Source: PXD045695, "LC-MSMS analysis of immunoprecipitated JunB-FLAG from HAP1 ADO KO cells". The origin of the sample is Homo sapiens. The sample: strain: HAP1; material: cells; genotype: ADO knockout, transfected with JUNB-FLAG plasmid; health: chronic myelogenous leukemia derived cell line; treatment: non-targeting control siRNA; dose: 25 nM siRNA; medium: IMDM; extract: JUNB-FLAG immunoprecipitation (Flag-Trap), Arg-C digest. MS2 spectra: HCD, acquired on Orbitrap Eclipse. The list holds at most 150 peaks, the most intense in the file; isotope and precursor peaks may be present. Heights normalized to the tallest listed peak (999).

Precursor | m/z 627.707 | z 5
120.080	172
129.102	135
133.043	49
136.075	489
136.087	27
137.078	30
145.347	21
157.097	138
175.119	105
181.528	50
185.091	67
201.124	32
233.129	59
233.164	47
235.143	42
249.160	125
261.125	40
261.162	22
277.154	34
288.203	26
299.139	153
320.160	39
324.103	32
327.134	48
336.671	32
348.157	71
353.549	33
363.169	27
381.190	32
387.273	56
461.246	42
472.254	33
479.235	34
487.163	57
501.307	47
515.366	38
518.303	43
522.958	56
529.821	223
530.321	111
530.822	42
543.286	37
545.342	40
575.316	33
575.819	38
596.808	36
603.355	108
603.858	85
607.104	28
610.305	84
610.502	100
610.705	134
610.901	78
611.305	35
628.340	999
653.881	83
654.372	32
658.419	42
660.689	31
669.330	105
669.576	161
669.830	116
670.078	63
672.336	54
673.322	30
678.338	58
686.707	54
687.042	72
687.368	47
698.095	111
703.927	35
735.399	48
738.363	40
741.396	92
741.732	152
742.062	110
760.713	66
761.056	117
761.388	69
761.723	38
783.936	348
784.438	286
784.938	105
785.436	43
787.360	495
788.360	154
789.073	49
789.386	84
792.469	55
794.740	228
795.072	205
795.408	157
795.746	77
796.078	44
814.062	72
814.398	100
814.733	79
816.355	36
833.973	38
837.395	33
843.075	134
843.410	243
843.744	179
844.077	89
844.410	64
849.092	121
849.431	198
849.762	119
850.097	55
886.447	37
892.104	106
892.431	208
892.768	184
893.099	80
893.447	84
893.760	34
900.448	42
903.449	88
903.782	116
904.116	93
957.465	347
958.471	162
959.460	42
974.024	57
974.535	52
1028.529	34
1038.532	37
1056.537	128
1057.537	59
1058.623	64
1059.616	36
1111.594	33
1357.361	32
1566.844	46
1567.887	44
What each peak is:
m/z 136.075: immonium Y
m/z 843.410: y20(3+) 13C
m/z 892.431: y21(3+) 13C
m/z 892.768: y21(3+) 13C2
m/z 843.744: y20(3+) 13C2
m/z 120.080: immonium F
m/z 157.097: a2
m/z 843.075: y20(3+)
m/z 610.705: y24(5+) 13C2
m/z 892.104: y21(3+)
m/z 175.119: y1
m/z 814.398: y19(3+) 13C
m/z 610.502: y24(5+) 13C
m/z 844.077: y20(3+) 13C3
m/z 610.305: y24(5+)
m/z 893.099: y21(3+) 13C3
m/z 814.733: y19(3+) 13C2
m/z 610.901: y24(5+) 13C3
m/z 814.062: y19(3+)
m/z 348.157: b3
m/z 185.091: b2
m/z 760.713: y18(3+)
m/z 387.273: y3
m/z 792.469: y6
m/z 133.043: immonium C(cam)
m/z 461.246: b4
m/z 320.160: a3
m/z 575.819: y9(2+) 13C
m/z 515.366: y4
m/z 1038.532: y16-H2O(2+)
m/z 575.316: y9(2+)
m/z 137.078: immonium Y 13C
m/z 288.203: y2
Suggested sequence: SPYLFSC(cam)GEDKQVKC(cam)WDLEYNKVIR
Assignment confidence: 0.99
Chemical formula: C140H212N36O42S2; Theoretical neutral mass: 3133.5001 Da; Cleavages seen: 13 of 24; Protein: Pleiotropic regulator 1 (PLRG1, O43660); Order taken from the database: G8-W16, D17-E19, Y20-N21